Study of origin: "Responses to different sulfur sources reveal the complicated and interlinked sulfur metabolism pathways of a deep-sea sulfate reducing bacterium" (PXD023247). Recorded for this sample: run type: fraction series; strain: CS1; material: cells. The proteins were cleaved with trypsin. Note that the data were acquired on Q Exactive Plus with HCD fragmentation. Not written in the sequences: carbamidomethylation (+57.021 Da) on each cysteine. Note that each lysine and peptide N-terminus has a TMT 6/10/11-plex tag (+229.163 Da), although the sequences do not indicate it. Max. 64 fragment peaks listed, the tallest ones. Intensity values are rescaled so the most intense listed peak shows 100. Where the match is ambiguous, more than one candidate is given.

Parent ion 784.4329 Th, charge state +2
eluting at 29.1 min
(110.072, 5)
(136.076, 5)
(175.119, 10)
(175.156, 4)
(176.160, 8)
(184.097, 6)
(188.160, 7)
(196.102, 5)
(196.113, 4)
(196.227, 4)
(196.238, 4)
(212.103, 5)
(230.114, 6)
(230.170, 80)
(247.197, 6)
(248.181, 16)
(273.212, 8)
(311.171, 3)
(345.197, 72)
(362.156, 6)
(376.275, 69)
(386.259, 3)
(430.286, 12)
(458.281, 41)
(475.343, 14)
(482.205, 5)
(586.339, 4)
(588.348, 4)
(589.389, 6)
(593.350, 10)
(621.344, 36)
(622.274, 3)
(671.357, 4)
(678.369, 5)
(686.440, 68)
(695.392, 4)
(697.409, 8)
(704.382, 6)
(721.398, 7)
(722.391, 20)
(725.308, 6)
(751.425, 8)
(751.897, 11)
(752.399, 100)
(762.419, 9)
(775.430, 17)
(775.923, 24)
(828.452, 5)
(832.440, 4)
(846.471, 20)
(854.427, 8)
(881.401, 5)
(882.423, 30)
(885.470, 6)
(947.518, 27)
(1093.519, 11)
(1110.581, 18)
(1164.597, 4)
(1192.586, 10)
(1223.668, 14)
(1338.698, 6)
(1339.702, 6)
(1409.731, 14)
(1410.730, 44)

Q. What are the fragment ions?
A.
mz,ion
136.08,immonium Y
212.10,internal PN
230.17,intact tag
311.17,internal PNV
345.20,b1
376.28,y1
430.29,a2
458.28,b2
475.34,y2
589.39,y3
593.35,a3
621.34,b3
686.44,y4
704.38,b4-H2O
722.39,b4
775.43,parent-H2O++
775.92,parent-NH3++
846.47,y5
854.43,a5
882.42,b5
947.52,y6
1093.52,b7
1110.58,y7
1164.60,a8
1192.59,b8
1223.67,y8

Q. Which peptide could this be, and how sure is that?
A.
* DLYTCPNVK | very strong, 99%

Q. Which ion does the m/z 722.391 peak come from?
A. The peak at m/z 722.391 is the ion b4, which here means the first 4 residues (DLYT), charge 1+.

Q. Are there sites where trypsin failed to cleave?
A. None present.

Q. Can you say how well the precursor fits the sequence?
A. The error is +2.0 ppm relative to the theoretical m/z of 784.4314.